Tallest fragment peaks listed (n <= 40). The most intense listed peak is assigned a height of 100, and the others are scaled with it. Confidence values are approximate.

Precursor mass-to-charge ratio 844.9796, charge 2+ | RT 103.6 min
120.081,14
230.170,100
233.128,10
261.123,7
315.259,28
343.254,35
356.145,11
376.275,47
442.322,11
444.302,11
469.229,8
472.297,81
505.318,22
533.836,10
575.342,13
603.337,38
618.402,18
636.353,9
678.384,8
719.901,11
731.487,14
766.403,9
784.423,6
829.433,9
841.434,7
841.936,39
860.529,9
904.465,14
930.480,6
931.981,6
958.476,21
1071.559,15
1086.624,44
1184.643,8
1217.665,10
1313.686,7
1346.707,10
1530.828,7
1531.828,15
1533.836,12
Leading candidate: [TMT6plex]-IEMPEELLEK[TMT6plex], confident
Chemical formula: C70[13C]8H131N13[15N]2O23S
Calculated monoisotopic mass: 1687.9472 Da
Mass error: -1.5 ppm
Cleavages seen: 8 of 9
Protein match: Trehalose 6-phosphate phosphatase (Tppl, Q9VM18)
Labelled peaks:
- 230.17: intact tag
- 315.26: a1
- 343.25: b1
- 356.15: internal PEE
- 376.28: y1
- 444.30: a2
- 469.23: internal PEEL
- 472.30: b2
- 505.32: y2
- 575.34: a3
- 603.34: b3
- 618.40: y3
- 731.49: y4
- 829.43: b5
- 860.53: y5
- 930.48: a6
- 958.48: b6
- 1071.56: b7
- 1086.62: y7
- 1184.64: b8
- 1217.67: y8
- 1313.69: b9
- 1346.71: y9

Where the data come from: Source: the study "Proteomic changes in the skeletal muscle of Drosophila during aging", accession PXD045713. organism=Drosophila melanogaster. Experimental condition: run type: fraction series; strain: w1118; material: thorax (skeletal muscle), male; mixed conditions: age 1 week and 8 weeks; fraction: 14. The sample was digested using trypsin. Fragment spectra were generated by HCD and measured on Orbitrap Fusion.